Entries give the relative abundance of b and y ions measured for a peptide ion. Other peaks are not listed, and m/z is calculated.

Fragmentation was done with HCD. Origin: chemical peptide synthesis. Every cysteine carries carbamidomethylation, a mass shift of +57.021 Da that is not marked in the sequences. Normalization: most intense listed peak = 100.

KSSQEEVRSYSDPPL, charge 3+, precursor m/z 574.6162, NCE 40
132.102 Th / 11 (y_1)
216.134 Th / 9 (b_2)
229.155 Th / 100 (y_2)
303.166 Th / 2 (b_3)
326.207 Th / 35 (y_3)
431.225 Th / 2 (b_4)
472.743 Th / 4 (b_8 2+)
516.259 Th / 3 (b_9 2+)
560.267 Th / 4 (b_5)
597.791 Th / 6 (b_10 2+)
641.307 Th / 9 (b_11 2+)
689.310 Th / 4 (b_6)
698.821 Th / 77 (b_12 2+)
788.378 Th / 2 (b_7)
1396.634 Th / 3 (b_12)

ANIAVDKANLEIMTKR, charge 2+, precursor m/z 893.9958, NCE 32
175.119 Th / 40 (y_1)
186.087 Th / 99 (b_2)
299.171 Th / 100 (b_3)
303.214 Th / 6 (y_2)
370.208 Th / 86 (b_4)
404.262 Th / 11 (y_3)
469.277 Th / 17 (b_5)
535.302 Th / 13 (y_4)
584.304 Th / 9 (b_6)
602.348 Th / 15 (y_10 2+)
648.386 Th / 24 (y_5)
659.861 Th / 14 (y_11 2+)
709.395 Th / 16 (y_12 2+)
712.399 Th / 4 (b_7)
744.914 Th / 22 (y_13 2+)
777.429 Th / 22 (y_6)
783.436 Th / 13 (b_8)
801.456 Th / 11 (y_14 2+)
858.477 Th / 5 (y_15 2+)
890.513 Th / 16 (y_7)
897.479 Th / 5 (b_9)
1004.556 Th / 43 (y_8)
1075.593 Th / 73 (y_9)
1203.688 Th / 40 (y_10)
1318.715 Th / 73 (y_11)
1417.783 Th / 34 (y_12)
1488.820 Th / 21 (y_13)

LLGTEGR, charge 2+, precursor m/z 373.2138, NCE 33
175.119 Th / 21 (y_1)
227.175 Th / 8 (b_2)
232.140 Th / 18 (y_2)
361.183 Th / 4 (y_3)
519.252 Th / 100 (y_5)
632.336 Th / 34 (y_6)

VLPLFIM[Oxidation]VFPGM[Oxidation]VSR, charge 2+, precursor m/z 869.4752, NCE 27
175.119 Th / 1 (y_1)
213.160 Th / 5 (b_2)
262.151 Th / 2 (y_2)
310.213 Th / 5 (b_3)
361.219 Th / 1 (y_3)
423.297 Th / 3 (b_4)
508.255 Th / 1 (y_4)
528.254 Th / 1 (y_9 2+)
565.276 Th / 2 (y_5)
570.365 Th / 8 (b_5)
584.796 Th / 1 (y_10 2+)
658.331 Th / 3 (y_11 2+)
662.329 Th / 29 (y_6)
683.449 Th / 4 (b_6)
714.873 Th / 1 (y_12 2+)
763.399 Th / 100 (y_13 2+)
809.397 Th / 21 (y_7)
819.941 Th / 4 (y_14 2+)
830.484 Th / 4 (b_7)
908.466 Th / 10 (y_8)
929.553 Th / 4 (b_8)
1055.501 Th / 16 (y_9)
1076.621 Th / 3 (b_9)
1168.585 Th / 13 (y_10)
1315.654 Th / 9 (y_11)
1428.738 Th / 2 (y_12)
1476.799 Th / 1 (b_13)
1525.791 Th / 4 (y_13)

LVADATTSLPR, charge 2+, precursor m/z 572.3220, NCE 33
175.119 Th / 4 (y_1)
213.160 Th / 84 (b_2)
272.172 Th / 20 (y_2)
284.197 Th / 8 (b_3)
287.171 Th / 1 (y_5 2+)
337.695 Th / 1 (y_6 2+)
373.214 Th / 1 (y_7 2+)
385.256 Th / 6 (y_3)
399.224 Th / 5 (b_4)
470.261 Th / 1 (b_5)
472.288 Th / 12 (y_4)
515.780 Th / 1 (y_10 2+)
573.336 Th / 19 (y_5)
674.383 Th / 24 (y_6)
745.420 Th / 31 (y_7)
860.447 Th / 28 (y_8)
931.484 Th / 100 (y_9)
1030.553 Th / 6 (y_10)

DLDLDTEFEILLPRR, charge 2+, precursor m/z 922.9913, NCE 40
175.119 Th / 65 (y_1)
229.118 Th / 86 (b_2)
331.220 Th / 2 (y_2)
344.145 Th / 100 (b_3)
428.273 Th / 29 (y_3)
448.787 Th / 3 (y_7 2+)
457.229 Th / 9 (b_4)
522.322 Th / 22 (y_8 2+)
541.357 Th / 12 (y_4)
572.256 Th / 5 (b_5)
586.843 Th / 6 (y_9 2+)
637.367 Th / 58 (y_10 2+)
654.441 Th / 13 (y_5)
673.304 Th / 4 (b_6)
694.880 Th / 5 (y_11 2+)
751.422 Th / 30 (y_12 2+)
767.525 Th / 12 (y_6)
802.346 Th / 3 (b_7)
808.936 Th / 5 (y_13 2+)
865.478 Th / 11 (y_14 2+)
896.568 Th / 6 (y_7)
949.415 Th / 1 (b_8)
1043.636 Th / 10 (y_8)
1078.458 Th / 2 (b_9)
1172.679 Th / 5 (y_9)
1273.726 Th / 6 (y_10)
1388.753 Th / 4 (y_11)
1501.837 Th / 1 (y_12)
1616.864 Th / 1 (y_13)
1670.864 Th / 1 (b_14)

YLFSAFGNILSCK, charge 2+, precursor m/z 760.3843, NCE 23
147.113 Th / 13 (y_1)
277.155 Th / 100 (b_2)
307.143 Th / 14 (y_2)
394.175 Th / 62 (y_3)
424.223 Th / 33 (b_3)
469.742 Th / 4 (y_8 2+)
505.260 Th / 4 (y_9 2+)
507.260 Th / 27 (y_4)
511.255 Th / 17 (b_4)
582.292 Th / 29 (b_5)
620.344 Th / 10 (y_5)
622.311 Th / 81 (y_11 2+)
678.853 Th / 6 (y_12 2+)
729.361 Th / 25 (b_6)
734.387 Th / 16 (y_6)
791.408 Th / 76 (y_7)
900.425 Th / 6 (b_8)
938.476 Th / 98 (y_8)
1009.514 Th / 42 (y_9)
1013.509 Th / 13 (b_9)
1096.546 Th / 67 (y_10)
1126.593 Th / 15 (b_10)
1243.614 Th / 69 (y_11)